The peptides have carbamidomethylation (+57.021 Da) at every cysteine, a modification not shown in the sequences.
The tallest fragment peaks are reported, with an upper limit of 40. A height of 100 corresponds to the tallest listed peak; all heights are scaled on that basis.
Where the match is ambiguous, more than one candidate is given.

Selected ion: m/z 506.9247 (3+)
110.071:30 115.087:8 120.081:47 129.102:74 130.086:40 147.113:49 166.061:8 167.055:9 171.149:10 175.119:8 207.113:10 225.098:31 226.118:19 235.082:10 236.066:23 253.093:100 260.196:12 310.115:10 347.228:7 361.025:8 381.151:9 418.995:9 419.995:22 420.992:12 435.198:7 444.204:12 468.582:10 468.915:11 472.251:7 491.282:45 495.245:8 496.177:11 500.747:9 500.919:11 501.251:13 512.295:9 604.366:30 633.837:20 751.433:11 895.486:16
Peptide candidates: {"DHGADKGSFLGSSLK": "near certain"}
Mods: none
Calculated mass: 1517.7474 Da
Precursor error: +3.2 ppm
Bonds covered: 12 of 14
Observed mass: 1517.752 Da
Order taken from the database: G7-S8, G11-S12
Marked peaks:
147.113	y1+
260.196	y2+
347.228	y3+
491.282	y5+
604.366	y6+
751.433	y7+
895.486	y9+
512.295	y10++
633.837	y13++
468.582	y14+++
253.093	b2+
310.115	b3+
381.151	b4+
496.177	b5+
129.102	y1-H2O+
130.086	y1-NH3+
235.082	b2-H2O+
225.098	a2+
500.919	parent-H2O+++
501.251	parent-NH3+++
110.071	imm. H
120.081	imm. F
468.915	y14+++ isotope

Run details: Organism of origin: Roseburia intestinalis L1-82. Mid-exponential cultures; bead-beating lysis, TCA precipitation, SDS-PAGE cut into five slices, in-gel tryptic digestion, C18 ZipTip desalting; nanoLC-MS/MS on Q Exactive; MaxQuant label-free quantification. Conditions of this sample: strain: L1-82; genome: PRJNA30005; medium: YCFA with 0.5% glucose; time: mid-exponential phase. Digestion of the proteins employed trypsin. Fragmentation was carried out by HCD, with Q Exactive as the instrument.